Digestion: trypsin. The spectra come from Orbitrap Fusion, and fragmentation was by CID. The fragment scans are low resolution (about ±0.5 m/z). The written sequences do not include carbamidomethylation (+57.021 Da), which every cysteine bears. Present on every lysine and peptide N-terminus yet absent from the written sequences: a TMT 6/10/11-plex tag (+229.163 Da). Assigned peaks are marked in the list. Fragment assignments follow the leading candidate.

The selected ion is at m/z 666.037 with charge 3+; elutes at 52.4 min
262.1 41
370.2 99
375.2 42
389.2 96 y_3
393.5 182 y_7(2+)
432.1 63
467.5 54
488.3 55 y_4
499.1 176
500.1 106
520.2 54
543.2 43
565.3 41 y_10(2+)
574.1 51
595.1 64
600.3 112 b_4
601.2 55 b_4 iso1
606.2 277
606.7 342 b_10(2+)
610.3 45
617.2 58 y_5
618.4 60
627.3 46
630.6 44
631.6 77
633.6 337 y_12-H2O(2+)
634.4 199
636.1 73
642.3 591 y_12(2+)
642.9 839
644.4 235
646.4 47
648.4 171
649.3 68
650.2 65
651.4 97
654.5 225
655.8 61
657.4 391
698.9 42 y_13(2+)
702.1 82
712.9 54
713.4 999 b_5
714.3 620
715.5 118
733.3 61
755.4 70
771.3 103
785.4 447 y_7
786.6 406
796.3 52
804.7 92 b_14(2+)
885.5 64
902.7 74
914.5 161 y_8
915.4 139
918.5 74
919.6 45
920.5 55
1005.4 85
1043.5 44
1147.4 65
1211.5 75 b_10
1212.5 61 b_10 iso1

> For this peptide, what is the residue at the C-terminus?
Arginine, written R.

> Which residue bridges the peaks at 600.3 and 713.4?
A residue mass of 113.1, that of leucine or isoleucine (L/I), matches the observed gap of 113.1.

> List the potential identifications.
1. ADLALPGSQEPAEVTLR (99%)